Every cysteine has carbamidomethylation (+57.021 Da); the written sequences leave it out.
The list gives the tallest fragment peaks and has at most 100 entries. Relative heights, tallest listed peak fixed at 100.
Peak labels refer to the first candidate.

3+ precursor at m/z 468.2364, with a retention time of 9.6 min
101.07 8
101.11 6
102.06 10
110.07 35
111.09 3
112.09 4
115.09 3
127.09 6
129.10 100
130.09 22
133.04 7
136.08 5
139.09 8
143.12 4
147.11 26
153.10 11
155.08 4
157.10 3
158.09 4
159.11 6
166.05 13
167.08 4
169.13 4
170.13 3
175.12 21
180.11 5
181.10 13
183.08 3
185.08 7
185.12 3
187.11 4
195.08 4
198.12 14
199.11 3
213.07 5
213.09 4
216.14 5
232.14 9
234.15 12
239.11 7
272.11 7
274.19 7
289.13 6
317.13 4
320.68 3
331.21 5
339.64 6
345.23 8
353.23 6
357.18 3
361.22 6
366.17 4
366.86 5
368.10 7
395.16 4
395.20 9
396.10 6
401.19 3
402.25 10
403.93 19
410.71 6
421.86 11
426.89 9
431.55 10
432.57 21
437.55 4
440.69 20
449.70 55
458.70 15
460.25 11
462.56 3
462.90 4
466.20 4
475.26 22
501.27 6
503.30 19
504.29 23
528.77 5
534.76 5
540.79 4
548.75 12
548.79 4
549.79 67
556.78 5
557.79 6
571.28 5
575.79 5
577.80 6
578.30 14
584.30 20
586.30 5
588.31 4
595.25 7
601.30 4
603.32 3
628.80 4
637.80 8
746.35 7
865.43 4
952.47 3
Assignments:
m/z 147.11: y1
m/z 234.15: y2
m/z 746.35: y7
m/z 501.27: y9²⁺
m/z 557.79: y10²⁺
m/z 637.80: y11²⁺
m/z 289.13: b2
m/z 628.80: b11²⁺
m/z 129.10: y1-H2O
m/z 130.09: y1-NH3
m/z 216.14: y2-H2O
m/z 548.79: y10-H2O²⁺
m/z 272.11: b2-NH3
m/z 101.11: a1
m/z 462.56: parent-NH3³⁺
m/z 112.09: imm. R-NH3
m/z 133.04: imm. C(cam)
m/z 462.90: parent-NH3³⁺ M+1
Proposed sequence: KCP[Oxidation]VRPPSCASK
Probability: 40%
Other possibilities: none close

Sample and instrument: Derived from Homo sapiens. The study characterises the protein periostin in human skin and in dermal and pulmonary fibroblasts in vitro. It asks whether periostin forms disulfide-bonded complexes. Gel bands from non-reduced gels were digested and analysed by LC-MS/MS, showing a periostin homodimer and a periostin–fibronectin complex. The sample: material: pulmonary fibroblasts; fraction: gel band 7; extract: silver-stained gel band, in-gel tryptic digest. The proteins had been digested by trypsin. Fragmentation by HCD; spectra measured on Orbitrap Eclipse.